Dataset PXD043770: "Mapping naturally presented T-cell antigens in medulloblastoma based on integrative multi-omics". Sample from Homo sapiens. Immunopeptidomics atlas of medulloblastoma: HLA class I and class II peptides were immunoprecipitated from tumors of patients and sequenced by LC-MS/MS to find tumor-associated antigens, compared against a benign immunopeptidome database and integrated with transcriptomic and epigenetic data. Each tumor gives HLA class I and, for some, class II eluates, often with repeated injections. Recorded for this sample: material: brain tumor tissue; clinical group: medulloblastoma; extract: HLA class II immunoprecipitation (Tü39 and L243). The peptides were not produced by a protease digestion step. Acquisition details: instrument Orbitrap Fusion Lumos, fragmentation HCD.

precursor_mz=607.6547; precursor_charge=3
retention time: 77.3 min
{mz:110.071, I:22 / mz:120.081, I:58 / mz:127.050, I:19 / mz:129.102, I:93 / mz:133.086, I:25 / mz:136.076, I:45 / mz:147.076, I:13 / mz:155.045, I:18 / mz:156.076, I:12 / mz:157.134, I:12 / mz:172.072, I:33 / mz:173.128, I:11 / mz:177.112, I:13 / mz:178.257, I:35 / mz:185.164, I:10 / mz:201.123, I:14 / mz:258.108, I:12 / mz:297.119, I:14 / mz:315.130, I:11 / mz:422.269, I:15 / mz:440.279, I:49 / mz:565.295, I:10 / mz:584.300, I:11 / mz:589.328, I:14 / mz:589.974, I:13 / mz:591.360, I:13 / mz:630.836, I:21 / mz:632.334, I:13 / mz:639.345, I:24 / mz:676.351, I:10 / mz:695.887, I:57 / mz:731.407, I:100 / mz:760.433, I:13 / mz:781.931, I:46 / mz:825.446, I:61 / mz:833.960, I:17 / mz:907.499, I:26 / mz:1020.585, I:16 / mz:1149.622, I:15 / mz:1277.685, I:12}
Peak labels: 147.076 -> y1, 632.334 -> y5, 760.433 -> y6, 907.499 -> y7, 1020.585 -> y8, 1149.622 -> y9, 1277.685 -> y10, 639.345 -> y10^2+, 695.887 -> y11^2+, 731.407 -> y12^2+, 781.931 -> y13^2+, 825.446 -> y14^2+, 172.072 -> b2, 258.108 -> y2-H2O, 630.836 -> y10-NH3^2+, 155.045 -> b2-NH3, 173.128 -> int. IS-CO, 201.123 -> int. IS, 120.081 -> imm F
Suggested sequence: GNSTAIQELFKRISEQ (99%)
Calculated mass: 1819.9428 Da; Matched intensity: 55%; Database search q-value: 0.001; Precursor neutral mass: 1819.942 Da